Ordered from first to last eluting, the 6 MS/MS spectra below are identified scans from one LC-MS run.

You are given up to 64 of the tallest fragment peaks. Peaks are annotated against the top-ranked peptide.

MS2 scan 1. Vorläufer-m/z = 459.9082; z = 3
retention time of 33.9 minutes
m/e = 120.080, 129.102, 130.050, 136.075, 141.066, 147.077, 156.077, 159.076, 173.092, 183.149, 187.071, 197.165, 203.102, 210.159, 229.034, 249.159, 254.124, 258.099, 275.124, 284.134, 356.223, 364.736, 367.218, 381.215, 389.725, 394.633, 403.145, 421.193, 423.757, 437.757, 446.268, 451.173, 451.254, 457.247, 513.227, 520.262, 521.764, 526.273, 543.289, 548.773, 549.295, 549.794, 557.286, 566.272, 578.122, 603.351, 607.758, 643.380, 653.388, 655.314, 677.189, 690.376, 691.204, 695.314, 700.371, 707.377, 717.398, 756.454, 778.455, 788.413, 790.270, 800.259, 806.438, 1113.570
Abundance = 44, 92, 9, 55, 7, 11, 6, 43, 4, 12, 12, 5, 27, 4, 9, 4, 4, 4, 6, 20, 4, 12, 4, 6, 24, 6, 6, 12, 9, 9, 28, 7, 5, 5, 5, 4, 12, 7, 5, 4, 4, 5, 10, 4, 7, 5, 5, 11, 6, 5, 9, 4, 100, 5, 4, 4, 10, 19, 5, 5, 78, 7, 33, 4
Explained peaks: 356.223 [b3]; 457.247 [b8++]; 521.764 [b9++]; 1113.570 [b10]; 557.286 [b10++]; 548.773 [b10-NH3++]; 120.080 [imm(F)]
Leading candidate: KINNRASEEAFV
Probability correct: 90%
Next best: none close
Modifications: none; Share of listed intensity explained: 9%; Observed mass: 1376.703 Da; Order not shown by the fragments: K1-N3, N4-E8, F11-V12

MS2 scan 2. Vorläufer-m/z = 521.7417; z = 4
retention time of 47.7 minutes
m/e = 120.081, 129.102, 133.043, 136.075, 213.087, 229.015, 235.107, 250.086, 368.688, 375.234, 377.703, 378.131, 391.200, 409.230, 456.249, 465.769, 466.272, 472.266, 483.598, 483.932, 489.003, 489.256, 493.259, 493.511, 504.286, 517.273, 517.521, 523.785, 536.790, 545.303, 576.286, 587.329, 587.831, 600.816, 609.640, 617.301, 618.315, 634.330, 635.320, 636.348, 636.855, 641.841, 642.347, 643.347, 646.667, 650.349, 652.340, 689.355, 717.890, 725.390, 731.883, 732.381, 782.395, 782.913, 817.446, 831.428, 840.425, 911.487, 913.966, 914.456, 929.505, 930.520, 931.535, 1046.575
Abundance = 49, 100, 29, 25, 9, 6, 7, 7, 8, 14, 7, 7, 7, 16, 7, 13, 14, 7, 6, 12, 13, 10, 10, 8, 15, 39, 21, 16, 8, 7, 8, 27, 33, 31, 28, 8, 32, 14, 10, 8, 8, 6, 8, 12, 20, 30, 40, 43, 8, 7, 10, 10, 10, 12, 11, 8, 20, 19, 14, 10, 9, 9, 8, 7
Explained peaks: 250.086 [y2]; 472.266 [b7++]; 536.790 [b8++]; 600.816 [b9++]; 650.349 [b10++]; 731.883 [b11++]; 641.841 [b10-NH3++]; 120.081 [imm(F)]; 133.043 [imm(C(cam))]; 136.075 [imm(Y)]; 642.347 [b10-NH3++ 13C]; 732.381 [b11++ 13C]
Leading candidate: KRFVFHQEQVYC(+57.02)PDC(+57.02)A
Probability correct: 90%
Next best: none close
Modifications: carbamidomethylation on C12 and carbamidomethylation on C15; Share of listed intensity explained: 21%; Observed mass: 2082.938 Da; Order not shown by the fragments: K1-Q7, C12-D14, C15-A16

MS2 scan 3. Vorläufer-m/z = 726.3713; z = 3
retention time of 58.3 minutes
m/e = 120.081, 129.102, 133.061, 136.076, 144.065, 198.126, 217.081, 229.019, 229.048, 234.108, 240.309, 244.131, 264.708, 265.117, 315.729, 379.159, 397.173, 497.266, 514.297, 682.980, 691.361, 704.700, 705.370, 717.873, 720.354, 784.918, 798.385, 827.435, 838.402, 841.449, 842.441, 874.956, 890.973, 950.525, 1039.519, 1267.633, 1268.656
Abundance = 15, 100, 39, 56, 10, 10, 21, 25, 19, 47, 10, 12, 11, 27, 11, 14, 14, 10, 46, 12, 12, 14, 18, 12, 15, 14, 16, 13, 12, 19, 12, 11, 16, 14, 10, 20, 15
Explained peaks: 133.061 [y1]; 234.108 [y2]; 397.173 [y3]; 514.297 [b5]; 827.435 [b8]; 841.449 [b15++]; 890.973 [b16++]; 217.081 [y2-NH3]; 379.159 [y3-H2O]; 720.354 [y6-H2O]; 497.266 [b5-NH3]; 265.117 [int(YT)]; 136.076 [imm(Y)]
Leading candidate: KNSAIPSELNEKQELVYTN
Probability correct: 90%
Next best: none close
Modifications: none; Share of listed intensity explained: 45%; Observed mass: 2176.092 Da; Order not shown by the fragments: K1-I5, P6-E8, L9-L15

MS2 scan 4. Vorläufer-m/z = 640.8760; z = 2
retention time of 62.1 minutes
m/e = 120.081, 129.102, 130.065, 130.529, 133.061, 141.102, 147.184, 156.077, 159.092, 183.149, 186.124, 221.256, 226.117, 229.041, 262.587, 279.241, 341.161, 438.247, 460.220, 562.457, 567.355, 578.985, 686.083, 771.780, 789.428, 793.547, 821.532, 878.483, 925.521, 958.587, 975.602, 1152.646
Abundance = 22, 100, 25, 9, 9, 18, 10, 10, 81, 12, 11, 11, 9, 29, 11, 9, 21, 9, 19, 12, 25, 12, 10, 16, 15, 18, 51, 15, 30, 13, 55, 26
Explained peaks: 460.220 [y4]; 925.521 [y8]; 1152.646 [y10]; 821.532 [b7]; 975.602 [b9]; 226.117 [b2-NH3]; 958.587 [b9-NH3]; 341.161 [int(PGW)]; 159.092 [imm(W)]
Leading candidate: KNIPRLVPGWT
Probability correct: 90%
Next best: none close
Modifications: none; Share of listed intensity explained: 42%; Observed mass: 1279.737 Da; Order not shown by the fragments: N2-I3, P4-V7, P8-G9, W10-T11

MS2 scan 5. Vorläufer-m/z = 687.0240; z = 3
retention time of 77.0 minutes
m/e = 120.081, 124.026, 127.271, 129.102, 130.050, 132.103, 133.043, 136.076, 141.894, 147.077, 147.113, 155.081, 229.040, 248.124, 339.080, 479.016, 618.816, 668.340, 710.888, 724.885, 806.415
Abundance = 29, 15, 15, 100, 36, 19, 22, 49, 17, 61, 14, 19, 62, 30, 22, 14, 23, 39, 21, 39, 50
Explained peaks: 147.077 [y1]; 248.124 [y2]; 618.816 [b11++]; 668.340 [b12++]; 724.885 [b13++]; 806.415 [b14++]; 130.050 [y1-NH3]; 120.081 [imm(F)]; 136.076 [imm(Y)]
Leading candidate: KYGDAFIRGNNVLYISTQ
Probability correct: 90%
Next best: none close
Modifications: none; Share of listed intensity explained: 51%; Observed mass: 2058.050 Da; Order not shown by the fragments: K1-N11, I15-S16

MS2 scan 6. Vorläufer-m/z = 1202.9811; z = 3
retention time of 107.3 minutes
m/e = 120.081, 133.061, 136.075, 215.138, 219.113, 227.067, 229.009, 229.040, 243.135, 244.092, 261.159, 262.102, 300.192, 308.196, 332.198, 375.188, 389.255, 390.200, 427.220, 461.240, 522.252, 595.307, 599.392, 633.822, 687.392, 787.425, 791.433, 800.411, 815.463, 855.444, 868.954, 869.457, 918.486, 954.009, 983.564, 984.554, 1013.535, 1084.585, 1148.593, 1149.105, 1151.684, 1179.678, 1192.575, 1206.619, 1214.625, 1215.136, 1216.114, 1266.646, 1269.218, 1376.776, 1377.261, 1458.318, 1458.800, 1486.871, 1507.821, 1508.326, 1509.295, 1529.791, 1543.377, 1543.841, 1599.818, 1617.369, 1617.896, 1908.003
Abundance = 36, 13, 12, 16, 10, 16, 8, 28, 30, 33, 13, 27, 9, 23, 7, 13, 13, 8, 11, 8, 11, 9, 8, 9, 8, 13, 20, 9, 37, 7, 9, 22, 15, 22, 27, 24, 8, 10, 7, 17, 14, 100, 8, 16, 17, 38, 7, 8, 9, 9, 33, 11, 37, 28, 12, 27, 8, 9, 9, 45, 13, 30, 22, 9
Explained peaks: 133.061 [y1]; 262.102 [y2]; 375.188 [y3]; 522.252 [y4]; 1214.625 [y21++]; 389.255 [b3]; 599.392 [b5]; 815.463 [b7]; 983.564 [b9]; 1179.678 [b11]; 687.392 [b13++]; 1486.871 [b14]; 1376.776 [b25++]; 1507.821 [b27++]; 244.092 [y2-H2O]; 1151.684 [a11]; 308.196 [int(PPI)]; 332.198 [int(AFL)]; 390.200 [int(FLE)]; 427.220 [int(PLSE)]; 461.240 [int(AFLE)]; 595.307 [int(PLSEPA)]; 120.081 [imm(F)]; 136.075 [imm(Y)]; 1215.136 [y21++ 13C]; 1508.326 [b27++ 13C]
Leading candidate: KFIPLSEPAPVPPIPNEQQLARLTDYVAFLEN
Probability correct: 90%
Next best: none close
Modifications: none; Share of listed intensity explained: 48%; Observed mass: 3605.921 Da; Order not shown by the fragments: K1-I3, P4-L5, S6-E7, P8-A9, P10-V11, P15-D25, Y26-V27

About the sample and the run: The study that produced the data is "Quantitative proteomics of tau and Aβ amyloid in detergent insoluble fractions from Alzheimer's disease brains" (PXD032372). Sampled organism(s): Homo sapiens. Recorded for this sample: material: frontal cortex; clinical group: Alzheimer's disease. Protein cleavage by Lys-N. The instrument in this experiment was Orbitrap Eclipse; ions were fragmented by HCD.